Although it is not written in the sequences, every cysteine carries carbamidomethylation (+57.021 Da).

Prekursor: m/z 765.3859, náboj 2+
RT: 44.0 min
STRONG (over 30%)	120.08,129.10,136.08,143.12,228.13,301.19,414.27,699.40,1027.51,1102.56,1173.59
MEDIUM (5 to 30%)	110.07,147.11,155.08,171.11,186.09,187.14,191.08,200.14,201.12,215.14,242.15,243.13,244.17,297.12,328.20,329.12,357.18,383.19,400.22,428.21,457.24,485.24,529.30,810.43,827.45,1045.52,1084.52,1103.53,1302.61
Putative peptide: GGIEAGW[Dioxidation]QGLDIGPK
Confidence: fairly high, 90%
Modified residues: dioxidation on W7
Elemental formula: C67H104N18O23
Calculated monoisotopic mass: 1528.7522 Da
Precursor mass error: +3.3 ppm
Share of listed intensity explained: 77%
Bonds covered: 11 of 14
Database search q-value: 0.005
From protein: Phosphoglycerate kinase (pgk, B0MGD2)
Protein's organism: Anaerostipes caccae
Neutral mass: 1528.757 Da
Order taken from the database: G1-I3, G9-L10
Labelled peaks:
129.10,y1-H2O
143.12,internal-GI-CO
147.11,y1
155.08,internal-GP
171.11,internal-GI
186.09,internal-QG
200.14,a3
215.14,internal-IE-CO
228.13,b3
243.13,internal-IE
244.17,y2
301.19,y3
357.18,b4
383.19,internal-DIGP
400.22,a5
414.27,y4
428.21,b5
457.24,a6
485.24,b6
529.30,y5
699.40,y7
810.43,y8-NH3
827.45,y8
1027.51,y9-H2O
1045.52,y9
1102.56,y10
1173.59,y11

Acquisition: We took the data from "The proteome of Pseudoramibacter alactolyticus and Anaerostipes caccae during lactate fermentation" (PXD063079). Species listed for the study: Anaerostipes caccae and Pseudoramibacter alactolyticus. The sample: material: cells; time: mid-exponential phase. The sample was digested using trypsin. The fragmentation method was HCD, and the measurements were made on Q Exactive.